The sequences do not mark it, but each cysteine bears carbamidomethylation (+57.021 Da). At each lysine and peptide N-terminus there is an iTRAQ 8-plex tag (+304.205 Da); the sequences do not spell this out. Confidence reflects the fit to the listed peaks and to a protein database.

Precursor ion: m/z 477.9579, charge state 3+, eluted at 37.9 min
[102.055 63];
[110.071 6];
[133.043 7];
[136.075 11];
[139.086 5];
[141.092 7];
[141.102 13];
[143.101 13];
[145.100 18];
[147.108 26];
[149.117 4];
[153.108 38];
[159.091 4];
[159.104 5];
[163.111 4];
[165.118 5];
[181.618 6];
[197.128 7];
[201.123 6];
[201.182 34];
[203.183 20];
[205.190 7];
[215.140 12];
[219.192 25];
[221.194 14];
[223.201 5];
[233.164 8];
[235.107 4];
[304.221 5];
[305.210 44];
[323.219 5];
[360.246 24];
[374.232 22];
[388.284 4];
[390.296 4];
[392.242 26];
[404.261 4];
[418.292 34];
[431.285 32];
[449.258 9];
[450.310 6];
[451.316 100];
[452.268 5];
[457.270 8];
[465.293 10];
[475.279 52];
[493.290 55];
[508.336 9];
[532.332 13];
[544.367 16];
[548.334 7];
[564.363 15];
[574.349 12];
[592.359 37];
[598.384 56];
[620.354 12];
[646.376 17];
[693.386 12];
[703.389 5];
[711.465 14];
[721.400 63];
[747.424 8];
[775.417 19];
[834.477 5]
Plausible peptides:
1. STVELFK (very likely)
Mods: only the fixed ones
Chemical formula: C52[13C]14H110N14[15N]2O18
Monoisotopic mass: 1430.8594 Da
Precursor neutral mass: 1430.852 Da
Order not fixed by the main ion series: none
Identified fragments:
451.316  y1+
598.384  y2+
711.465  y3+
392.242  b1+
493.290  b2+
592.359  b3+
721.400  b4+
834.477  b5+
475.279  b2-H2O+
574.349  b3-H2O+
703.389  b4-H2O+
465.293  a2+
564.363  a3+
102.055  Imm-E
305.210  tag ion

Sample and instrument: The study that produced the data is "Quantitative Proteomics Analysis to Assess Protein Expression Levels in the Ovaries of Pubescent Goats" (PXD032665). Organism(s): Capra hircus. The sample: strain: Anhui white goat; material: ovary; itraq mix: prepubertal and pubertal ovaries. The proteins underwent trypsin digestion. Data were collected on Q Exactive HF.